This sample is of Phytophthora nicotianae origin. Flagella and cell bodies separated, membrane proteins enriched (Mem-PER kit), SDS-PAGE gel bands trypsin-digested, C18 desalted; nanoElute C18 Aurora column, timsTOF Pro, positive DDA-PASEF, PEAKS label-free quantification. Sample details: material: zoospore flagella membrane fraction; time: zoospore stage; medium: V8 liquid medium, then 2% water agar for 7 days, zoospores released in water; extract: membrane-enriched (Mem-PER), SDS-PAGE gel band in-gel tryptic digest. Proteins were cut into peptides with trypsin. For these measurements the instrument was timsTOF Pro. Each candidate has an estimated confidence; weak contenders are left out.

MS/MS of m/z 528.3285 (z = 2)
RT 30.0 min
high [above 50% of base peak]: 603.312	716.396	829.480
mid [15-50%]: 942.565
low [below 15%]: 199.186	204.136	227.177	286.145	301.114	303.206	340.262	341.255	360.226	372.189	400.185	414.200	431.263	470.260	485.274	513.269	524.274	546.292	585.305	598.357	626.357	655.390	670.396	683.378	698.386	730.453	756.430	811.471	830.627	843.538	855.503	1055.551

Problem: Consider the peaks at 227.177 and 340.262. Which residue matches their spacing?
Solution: Measured gap 113.085 versus residue mass 113.084: a match to leucine or isoleucine (L/I).

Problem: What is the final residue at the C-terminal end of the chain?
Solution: Lysine (K)

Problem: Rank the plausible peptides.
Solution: LLLIGDAGVGK
How sure: confident, 99%

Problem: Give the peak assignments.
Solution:
y2 204.136
b2 227.177
GDAG internal 301.114
y3 303.206
b3 340.262
y4 360.226
y5 431.263
y6 546.292
y7-H2O 585.305
y7 603.312
y8-H2O 698.386
y8 716.396
y9-H2O 811.471
y9 829.480
y10 942.565

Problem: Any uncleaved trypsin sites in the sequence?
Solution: None.